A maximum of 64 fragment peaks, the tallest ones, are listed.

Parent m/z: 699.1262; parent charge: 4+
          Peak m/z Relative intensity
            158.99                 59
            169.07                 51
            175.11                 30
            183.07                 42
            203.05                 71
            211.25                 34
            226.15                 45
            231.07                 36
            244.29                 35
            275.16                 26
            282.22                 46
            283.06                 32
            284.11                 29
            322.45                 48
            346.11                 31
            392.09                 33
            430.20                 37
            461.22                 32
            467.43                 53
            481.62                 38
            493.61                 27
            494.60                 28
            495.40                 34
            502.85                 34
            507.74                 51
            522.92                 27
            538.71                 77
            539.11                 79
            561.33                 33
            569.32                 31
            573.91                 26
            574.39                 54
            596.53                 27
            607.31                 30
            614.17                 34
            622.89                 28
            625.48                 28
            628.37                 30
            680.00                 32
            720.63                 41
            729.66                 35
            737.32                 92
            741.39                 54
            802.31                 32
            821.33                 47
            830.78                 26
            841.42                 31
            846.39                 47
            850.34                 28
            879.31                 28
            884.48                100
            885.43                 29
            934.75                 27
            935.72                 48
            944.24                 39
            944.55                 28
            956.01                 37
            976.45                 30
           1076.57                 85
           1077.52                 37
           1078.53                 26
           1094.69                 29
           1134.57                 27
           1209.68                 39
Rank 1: TELRKEGFDPAIVKDPLFYLDAQK (99%)
Mods: none
Formula: C129H201N31O38
Share of listed intensity explained: 31%
Bond coverage: 12 of 23
Protein match: Long-chain fatty acid transport protein 4 (SLC27A4, Q6P1M0)
Residues the ladder does not order: T1-E2, L3-K5, E6-D9, P10-A11, I12-K14, P16-L17, Q23-K24
Interpreted peaks: 203.05: a2, 231.07: b2, 275.16: y2, 346.11: y3, 461.22: y4, 574.39: y5, 622.89: b11++, 628.37: b5, 737.32: y6, 884.48: y7, 885.43: y7 M+1, 944.55: b8-NH3, 956.01: b17++, 1076.57: b9, 1077.52: b9 M+1, 1094.69: y9, 1209.68: y10

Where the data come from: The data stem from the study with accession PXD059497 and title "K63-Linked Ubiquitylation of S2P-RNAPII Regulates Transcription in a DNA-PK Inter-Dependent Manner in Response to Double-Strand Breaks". Sampled organism(s): Homo sapiens. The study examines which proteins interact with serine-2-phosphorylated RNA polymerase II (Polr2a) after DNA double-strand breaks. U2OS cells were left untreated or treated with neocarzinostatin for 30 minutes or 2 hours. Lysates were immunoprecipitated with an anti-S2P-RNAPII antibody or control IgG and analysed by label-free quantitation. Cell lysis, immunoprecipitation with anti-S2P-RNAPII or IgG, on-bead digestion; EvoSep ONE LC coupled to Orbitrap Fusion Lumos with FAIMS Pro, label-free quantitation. Recorded for this sample: strain: U2OS; material: cell lysate immunoprecipitate; treatment: neocarzinostatin; time: 2 h; antibody: S2P-RNAPII; extract: immunoprecipitation, on-bead digestion. Proteolytic enzyme: trypsin. Setup: Orbitrap Fusion Lumos, HCD. Fragment tolerance: 0.5 m/z.